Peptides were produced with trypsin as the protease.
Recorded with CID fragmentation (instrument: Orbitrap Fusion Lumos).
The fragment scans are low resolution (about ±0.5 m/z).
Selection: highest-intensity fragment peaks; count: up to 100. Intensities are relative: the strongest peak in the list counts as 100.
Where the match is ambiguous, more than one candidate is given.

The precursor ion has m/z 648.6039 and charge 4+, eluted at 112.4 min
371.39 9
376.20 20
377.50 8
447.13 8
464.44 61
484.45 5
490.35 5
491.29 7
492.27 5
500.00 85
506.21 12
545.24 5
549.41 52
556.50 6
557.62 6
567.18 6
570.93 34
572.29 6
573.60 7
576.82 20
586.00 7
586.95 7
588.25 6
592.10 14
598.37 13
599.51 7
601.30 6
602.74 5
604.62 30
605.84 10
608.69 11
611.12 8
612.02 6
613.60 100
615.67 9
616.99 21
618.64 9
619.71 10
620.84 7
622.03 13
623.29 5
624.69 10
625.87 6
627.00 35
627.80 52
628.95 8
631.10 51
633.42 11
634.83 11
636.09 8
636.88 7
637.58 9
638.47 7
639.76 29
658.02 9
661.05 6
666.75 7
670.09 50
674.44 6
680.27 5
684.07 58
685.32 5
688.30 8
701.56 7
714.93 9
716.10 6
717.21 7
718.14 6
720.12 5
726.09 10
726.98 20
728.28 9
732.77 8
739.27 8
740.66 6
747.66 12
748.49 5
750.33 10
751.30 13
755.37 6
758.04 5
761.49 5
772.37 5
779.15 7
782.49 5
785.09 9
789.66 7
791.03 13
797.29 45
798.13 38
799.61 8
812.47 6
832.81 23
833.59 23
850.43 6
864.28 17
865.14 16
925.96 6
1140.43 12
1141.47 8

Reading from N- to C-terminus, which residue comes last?
Lysine, K.

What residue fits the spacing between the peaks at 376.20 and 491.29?
Here the gap is 115.09, a match for aspartate (D) with its residue mass of 115.03.

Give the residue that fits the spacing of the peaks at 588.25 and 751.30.
The gap is 163.05, which matches tyrosine (Y), residue mass 163.06.

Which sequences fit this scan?
(tmt)-WDGYLFELLQVADAHLDK(tmt) (0.99)

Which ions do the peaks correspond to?
mz,ion
376.20,y1 +K(tmt)
491.29,y2 +D
371.39,y4++ +HL
812.47,y5 +A
464.44,y6++ +D
500.00,y7++ +A
549.41,y8++ +V
613.60,y9++ +Q
670.09,y10++ +L
791.03,y12++ +EL
576.82,y13+++ +F
588.25,b3 +(tmt)-WDG
751.30,b4 +Y
1140.43,b7 +LFE
684.07,b9++ +LL
797.29,b11++ +QV
832.81,b12++ +A
864.28,b5 or y13++
1141.47,b7 isotope

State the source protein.
Histidine-rich glycoprotein (A0A8D1ISJ5), residues 46 to 63; the same sequence is also encoded elsewhere (other genes: 11).

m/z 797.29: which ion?
m/z 797.29, ion b11++, the first 11 residues (WDGYLFELLQV), charge 2+.

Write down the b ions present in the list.
b3, b4, b7, b9, b11 and b12.

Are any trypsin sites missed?
Missed sites: 0.